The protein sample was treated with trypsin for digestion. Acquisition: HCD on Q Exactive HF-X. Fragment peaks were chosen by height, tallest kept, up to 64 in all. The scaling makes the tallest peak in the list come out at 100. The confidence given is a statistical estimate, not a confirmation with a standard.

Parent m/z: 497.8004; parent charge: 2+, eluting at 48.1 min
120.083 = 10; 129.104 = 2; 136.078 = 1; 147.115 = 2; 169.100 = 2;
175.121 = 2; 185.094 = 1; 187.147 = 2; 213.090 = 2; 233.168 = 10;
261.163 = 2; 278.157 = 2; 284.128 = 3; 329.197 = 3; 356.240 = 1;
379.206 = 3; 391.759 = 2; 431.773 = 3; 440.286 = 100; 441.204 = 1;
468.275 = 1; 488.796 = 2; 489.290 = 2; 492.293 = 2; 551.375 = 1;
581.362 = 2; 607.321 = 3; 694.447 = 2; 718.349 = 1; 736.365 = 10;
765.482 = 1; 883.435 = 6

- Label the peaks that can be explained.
  175.121: y1 +R, 329.197: y3 +PG, 356.240: y6^2+ +LLR, 391.759: y7^2+ +A, 440.286: y8^2+ +P, 213.090: b2 +DP, 284.128: b3 +A, 468.275: y4-NH3, 581.362: y5-NH3, 694.447: y6-NH3, 765.482: y7-NH3, 431.773: y8-NH3^2+, 379.206: b4-H2O, 492.293: b5-H2O, 185.094: a2, 488.796: prec-H2O^2+, 489.290: prec-NH3^2+, 169.100: internal PA, 551.375: internal PALLR

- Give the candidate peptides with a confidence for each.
  DPALLRPGR (confidence 99%)

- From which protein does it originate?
  ATP-dependent zinc metalloprotease FtsH (ftsH, A0A4R9CGJ7, Carnobacterium divergens), residues 341 to 349; the same sequence is also encoded elsewhere (other genes: 2).

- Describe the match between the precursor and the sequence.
  Theory gives m/z 497.7933; the error is then +14.3 ppm.

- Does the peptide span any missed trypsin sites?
  No, none.